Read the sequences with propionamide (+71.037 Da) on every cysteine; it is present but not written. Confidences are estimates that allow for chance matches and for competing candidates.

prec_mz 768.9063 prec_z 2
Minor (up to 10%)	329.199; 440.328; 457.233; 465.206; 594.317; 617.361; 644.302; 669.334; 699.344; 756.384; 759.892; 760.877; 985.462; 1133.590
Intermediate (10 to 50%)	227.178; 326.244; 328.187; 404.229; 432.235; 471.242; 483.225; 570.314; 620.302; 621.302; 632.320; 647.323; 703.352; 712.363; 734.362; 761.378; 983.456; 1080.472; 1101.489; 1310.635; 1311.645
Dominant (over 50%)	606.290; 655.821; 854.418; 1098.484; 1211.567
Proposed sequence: LLVIDEPHTDWAK (very strong, 99%)
Theoretical neutral mass: 1535.7984 Da
Precursor error: -0.2 ppm
Matched intensity: 74%
Cleavages seen: 8 of 12
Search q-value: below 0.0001
Measured neutral mass: 1535.798 Da
Cleavage: one end was not made by the enzyme
Order not fixed by the main ion series: P7-H8, T9-D10, W11-K13
Assigned peaks: 227.178 b2, 326.244 b3, 328.187 internal VID, 404.229 y3, 465.206 internal EPHT, 483.225 y8-H2O^2, 606.290 y10^2, 620.302 y5, 655.821 y11^2, 703.352 y12-H2O^2, 712.363 y12^2, 759.892 precursor-H2O^2, 854.418 y7, 983.456 y8, 1080.472 y9-H2O, 1098.484 y9, 1133.590 b10, 1211.567 y10, 1310.635 y11, 1311.645 y11 13C

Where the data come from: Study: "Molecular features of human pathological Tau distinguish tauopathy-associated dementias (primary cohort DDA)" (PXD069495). The sample was taken from Homo sapiens. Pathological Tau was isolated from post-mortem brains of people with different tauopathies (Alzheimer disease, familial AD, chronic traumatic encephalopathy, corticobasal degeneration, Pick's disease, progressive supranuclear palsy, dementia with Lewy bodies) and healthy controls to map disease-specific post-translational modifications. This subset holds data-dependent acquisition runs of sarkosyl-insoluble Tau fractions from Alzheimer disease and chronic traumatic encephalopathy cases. Conditions of this sample: material: cerebral cortex; clinical group: chronic traumatic encephalopathy; extract: sarkosyl-insoluble fraction. Digested with trypsin. Spectra from timsTOF Pro.